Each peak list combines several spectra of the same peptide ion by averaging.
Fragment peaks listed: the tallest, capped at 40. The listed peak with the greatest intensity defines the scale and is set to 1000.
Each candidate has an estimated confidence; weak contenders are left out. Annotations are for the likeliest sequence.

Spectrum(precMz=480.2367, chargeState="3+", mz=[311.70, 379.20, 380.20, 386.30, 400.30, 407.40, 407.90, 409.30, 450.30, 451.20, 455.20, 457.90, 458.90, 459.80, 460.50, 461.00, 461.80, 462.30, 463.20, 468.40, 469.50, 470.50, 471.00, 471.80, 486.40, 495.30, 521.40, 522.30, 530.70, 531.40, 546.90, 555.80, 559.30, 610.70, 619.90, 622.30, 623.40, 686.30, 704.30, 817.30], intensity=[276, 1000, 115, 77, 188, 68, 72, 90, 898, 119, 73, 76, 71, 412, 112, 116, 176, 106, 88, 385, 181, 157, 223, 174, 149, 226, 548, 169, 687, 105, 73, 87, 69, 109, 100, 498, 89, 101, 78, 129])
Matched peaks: y3 379.20, y4 450.30, y5 521.40, y6 622.30, y6^2 311.70, y12^2 555.80, y13^2 619.90, b4 386.30, b8 704.30, b9 817.30, b9^2 409.30, b10^2 459.80, b11^2 495.30, b12^2 530.70, b13^2 559.30, y12-H2O^2 546.90, b9-H2O^2 400.30, b11-H2O^2 486.40, y3+i 380.20, y4+i 451.20, y5+i 522.30, y6+i 623.40
Proposed peptides:
1. LSQGSGSSITAAGM[+15.9949]R [99%]
Calculated mass: 1437.6882 Da; Matched intensity: 72%; Protein match: Ras/Rap GTPase-activating protein SynGAP (Syngap1, Q9QUH6); Protein positions: 891-905; Organism: Rattus norvegicus; Residues the ladder does not order: L1-S2, S5-S8, M14-R15

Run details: Sample from Rattus norvegicus. Fragmentation | CID. Fragment masses are of low resolution, good to about 0.5 m/z.